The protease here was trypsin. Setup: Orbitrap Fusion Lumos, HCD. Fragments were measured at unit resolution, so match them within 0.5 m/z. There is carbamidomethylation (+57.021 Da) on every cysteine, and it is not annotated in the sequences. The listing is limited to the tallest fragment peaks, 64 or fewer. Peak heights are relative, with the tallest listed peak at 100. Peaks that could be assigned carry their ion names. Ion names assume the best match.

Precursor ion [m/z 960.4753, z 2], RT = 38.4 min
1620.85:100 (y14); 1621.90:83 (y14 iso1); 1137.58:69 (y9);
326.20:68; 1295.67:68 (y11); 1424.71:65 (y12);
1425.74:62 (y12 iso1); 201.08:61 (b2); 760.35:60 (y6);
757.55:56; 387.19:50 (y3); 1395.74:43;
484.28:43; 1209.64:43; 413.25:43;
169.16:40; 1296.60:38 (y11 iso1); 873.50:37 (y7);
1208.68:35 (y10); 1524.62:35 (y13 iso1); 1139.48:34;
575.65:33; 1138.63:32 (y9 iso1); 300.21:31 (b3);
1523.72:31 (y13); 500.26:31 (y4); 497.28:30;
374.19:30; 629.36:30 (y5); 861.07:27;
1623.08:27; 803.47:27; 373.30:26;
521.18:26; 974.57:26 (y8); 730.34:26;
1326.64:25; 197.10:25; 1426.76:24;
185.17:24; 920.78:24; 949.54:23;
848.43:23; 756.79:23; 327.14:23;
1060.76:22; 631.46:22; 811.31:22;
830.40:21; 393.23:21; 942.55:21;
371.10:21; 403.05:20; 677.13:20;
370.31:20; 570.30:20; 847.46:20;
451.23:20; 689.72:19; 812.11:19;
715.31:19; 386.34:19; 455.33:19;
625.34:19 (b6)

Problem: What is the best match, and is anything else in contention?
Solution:
- AEVPVESAYTIMELPDR - firm

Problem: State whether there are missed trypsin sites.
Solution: Missed cleavages: none.